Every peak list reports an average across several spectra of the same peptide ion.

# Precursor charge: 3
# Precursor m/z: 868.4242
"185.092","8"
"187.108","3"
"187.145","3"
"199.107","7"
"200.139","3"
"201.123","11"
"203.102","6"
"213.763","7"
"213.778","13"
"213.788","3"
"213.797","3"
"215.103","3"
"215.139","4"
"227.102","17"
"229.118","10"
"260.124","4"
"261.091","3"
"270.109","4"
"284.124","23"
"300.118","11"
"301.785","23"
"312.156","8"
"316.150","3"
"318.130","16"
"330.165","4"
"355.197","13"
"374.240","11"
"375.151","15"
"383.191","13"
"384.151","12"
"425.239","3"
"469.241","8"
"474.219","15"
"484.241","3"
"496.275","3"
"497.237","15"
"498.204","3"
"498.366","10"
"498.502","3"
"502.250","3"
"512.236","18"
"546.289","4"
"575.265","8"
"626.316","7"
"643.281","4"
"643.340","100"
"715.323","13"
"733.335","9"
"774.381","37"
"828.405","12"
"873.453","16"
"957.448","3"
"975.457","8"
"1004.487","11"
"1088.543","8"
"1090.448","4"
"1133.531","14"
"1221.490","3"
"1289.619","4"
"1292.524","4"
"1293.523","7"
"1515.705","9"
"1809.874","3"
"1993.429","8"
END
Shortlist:
* TTD[Carbamidomethyl]VTGTIELPEGVEMVMPGDNIK: 50%
* [Carbamidomethyl]-TTDVTGTIELPEGVEMVMPGDNIK: 45%
Identified fragments, assuming the first: 185.092 -> b2-H2O | 187.145 -> internal-TI-CO | 199.107 -> internal-PE-CO | 201.123 -> internal-VT | 203.102 -> b2 | 215.139 -> internal-TI | 227.102 -> internal-PE | 229.118 -> internal-VE | 260.124 -> internal-TGT | 261.091 -> internal-EM | 270.109 -> internal-PGD | 284.124 -> internal-PEG | 374.240 -> y3 | 375.151 -> b3 | 383.191 -> internal-PEGV | 384.151 -> internal-PGDN | 474.219 -> b4 | 497.237 -> internal-PGDNI | 512.236 -> internal-PEGVE | 546.289 -> y5 | 575.265 -> b5 | 626.316 -> y6-NH3 | 643.281 -> internal-PEGVEM | 643.340 -> y6 | 715.323 -> b7-H2O | 733.335 -> b7 | 774.381 -> y7 | 828.405 -> b8-H2O | 873.453 -> y8 | 957.448 -> b9-H2O | 975.457 -> b9 | 1004.487 -> y9 | 1088.543 -> b10 | 1133.531 -> y10 | 1289.619 -> y12 | 1515.705 -> y14

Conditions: Organism(s): Escherichia coli. Fragmentation: HCD.